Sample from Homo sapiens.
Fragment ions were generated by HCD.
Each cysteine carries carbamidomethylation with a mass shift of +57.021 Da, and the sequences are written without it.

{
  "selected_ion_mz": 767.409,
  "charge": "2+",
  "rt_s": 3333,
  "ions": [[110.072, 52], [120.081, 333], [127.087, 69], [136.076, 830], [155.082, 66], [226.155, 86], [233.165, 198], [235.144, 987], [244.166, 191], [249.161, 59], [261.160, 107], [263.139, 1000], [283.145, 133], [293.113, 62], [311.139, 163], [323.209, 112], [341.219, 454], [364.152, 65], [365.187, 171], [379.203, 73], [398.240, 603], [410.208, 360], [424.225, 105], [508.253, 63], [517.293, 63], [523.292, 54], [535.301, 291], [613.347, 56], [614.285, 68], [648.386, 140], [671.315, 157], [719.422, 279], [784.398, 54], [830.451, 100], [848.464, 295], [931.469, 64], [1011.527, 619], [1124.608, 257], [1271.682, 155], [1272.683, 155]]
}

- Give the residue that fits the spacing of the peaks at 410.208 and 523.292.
  The gap amounts to 113.084; the matching residue is leucine or isoleucine (L/I) at residue mass 113.084.

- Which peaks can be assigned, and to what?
  244.166	y(2)
341.219	y(3)
398.240	y(4)
535.301	y(5)
648.386	y(6)
719.422	y(7)
848.464	y(8)
1011.527	y(9)
1124.608	y(10)
1271.682	y(11)
263.139	b(2)
410.208	b(3)
523.292	b(4)
226.155	y(2)-H2O
323.209	y(3)-H2O
830.451	y(8)-H2O
235.144	a(2)
127.087	int GP-CO
155.082	int GP
233.165	int FL-CO
261.160	int FL
283.145	int YF-CO
293.113	int YE
311.139	int YF
364.152	int YEA
424.225	int YFL
110.072	H immonium
120.081	F immonium
136.076	Y immonium
1272.683	y(11) isotope

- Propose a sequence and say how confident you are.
  VYFLYEALHGPPK
Certainty: very high, 99%
Close rivals: none

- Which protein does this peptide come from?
  Adenylosuccinate synthetase isozyme 2 (ADSS2, P30520), residues 235 to 247.